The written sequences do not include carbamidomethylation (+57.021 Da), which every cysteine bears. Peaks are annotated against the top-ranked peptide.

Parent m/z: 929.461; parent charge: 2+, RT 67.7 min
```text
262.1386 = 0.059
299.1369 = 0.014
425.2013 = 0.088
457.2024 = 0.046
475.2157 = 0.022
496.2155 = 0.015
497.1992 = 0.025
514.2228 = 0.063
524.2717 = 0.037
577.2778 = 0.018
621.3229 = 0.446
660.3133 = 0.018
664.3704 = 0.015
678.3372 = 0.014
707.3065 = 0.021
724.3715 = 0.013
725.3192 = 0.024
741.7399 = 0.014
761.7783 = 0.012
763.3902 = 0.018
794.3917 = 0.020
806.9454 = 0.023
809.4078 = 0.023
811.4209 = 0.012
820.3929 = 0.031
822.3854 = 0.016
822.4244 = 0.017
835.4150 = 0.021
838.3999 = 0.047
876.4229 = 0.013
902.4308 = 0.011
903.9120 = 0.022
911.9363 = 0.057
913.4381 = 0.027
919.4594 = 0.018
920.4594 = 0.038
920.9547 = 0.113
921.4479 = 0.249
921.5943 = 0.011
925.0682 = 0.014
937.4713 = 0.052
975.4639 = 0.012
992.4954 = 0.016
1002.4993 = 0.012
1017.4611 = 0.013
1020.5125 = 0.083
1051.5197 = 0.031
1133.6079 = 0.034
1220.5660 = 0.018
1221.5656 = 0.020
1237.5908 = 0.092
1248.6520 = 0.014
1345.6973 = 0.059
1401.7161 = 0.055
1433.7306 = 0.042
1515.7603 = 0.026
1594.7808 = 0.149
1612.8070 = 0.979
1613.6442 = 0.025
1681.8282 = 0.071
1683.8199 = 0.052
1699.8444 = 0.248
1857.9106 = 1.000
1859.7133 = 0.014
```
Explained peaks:
262.1386: y2
425.2013: y3
524.2717: y4
621.3229: y5
921.4479: y7
1020.5125: y8
1133.6079: y9
1401.7161: y12
1515.7603: y13
1612.8070: y14
1699.8444: y15
457.2024: b5
514.2228: b6
725.3192: b8
838.3999: b9
937.4713: b10
1051.5197: b11
1237.5908: b12
1433.7306: b14
1002.4993: y8-H2O
1594.7808: y14-H2O
1681.8282: y15-H2O
496.2155: b6-H2O
497.1992: b6-NH3
707.3065: b8-H2O
820.3929: b9-H2O
919.4594: b10-H2O
1220.5660: b12-NH3
920.4594: precursor-H2O++
920.9547: precursor-NH3++
1857.9106: precursor
299.1369: int. SPN
475.2157: int. PVYD
724.3715: int. PNLVNW
1221.5656: b12-NH3 13C
Proposed peptides:
1. TGSPNGPNLVNWPVYDK (99%)
Formula: C84H124N22O26
Matched intensity: 88%
Bond coverage: 13 of 16
Measured neutral mass: 1856.907 Da
Stretches of unproven order: T1-G2, P7-N8, D16-K17

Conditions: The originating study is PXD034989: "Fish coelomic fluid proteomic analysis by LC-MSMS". Enzymatic digestion was performed using trypsin. Acquisition was done on timsTOF Pro.